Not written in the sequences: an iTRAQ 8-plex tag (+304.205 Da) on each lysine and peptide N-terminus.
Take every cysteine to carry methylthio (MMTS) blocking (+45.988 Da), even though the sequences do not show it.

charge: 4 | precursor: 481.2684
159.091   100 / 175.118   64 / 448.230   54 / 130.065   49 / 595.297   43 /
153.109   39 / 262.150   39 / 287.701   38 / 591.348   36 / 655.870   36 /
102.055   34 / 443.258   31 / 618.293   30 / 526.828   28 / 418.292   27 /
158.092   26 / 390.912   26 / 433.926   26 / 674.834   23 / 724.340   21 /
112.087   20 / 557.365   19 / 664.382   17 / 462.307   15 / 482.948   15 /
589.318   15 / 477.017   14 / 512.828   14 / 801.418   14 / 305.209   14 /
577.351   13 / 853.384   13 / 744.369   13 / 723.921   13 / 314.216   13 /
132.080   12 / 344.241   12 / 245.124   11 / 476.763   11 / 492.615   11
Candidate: LRLPREEEFWSR (confident)
PTMs: only the fixed ones; Calculated mass: 1921.0477 Da; Mass error: -1.7 ppm; Intensity explained: 75%; Bonds covered: 10 of 11
Peaks accounted for:
102.055	imm(E)
112.087	imm(R-NH3)
158.092	y1-NH3
159.091	imm(W)
175.118	y1
245.124	y2-NH3
262.150	y2
287.701	b2++
314.216	b5+++
344.241	b3++
418.292	b1
443.258	b8+++
448.230	y3
462.307	b5-NH3++
476.763	parent-H2O++++
477.017	parent-H2O++++ 13C
526.828	b6-NH3++
557.365	b2-NH3
591.348	b7-NH3++
595.297	y4
618.293	y9++
655.870	b8-NH3++
664.382	b8++
674.834	y10++
724.340	y5
744.369	y11-NH3++
853.384	y6

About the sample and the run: Sample from Triticum aestivum. Recorded for this sample: strain: near-isogenic line pair qDSI.4B.1-8; material: flag leaf; time: 7 days after anthesis; fraction: 8. Digestion enzyme: trypsin. The data come from Q Exactive HF.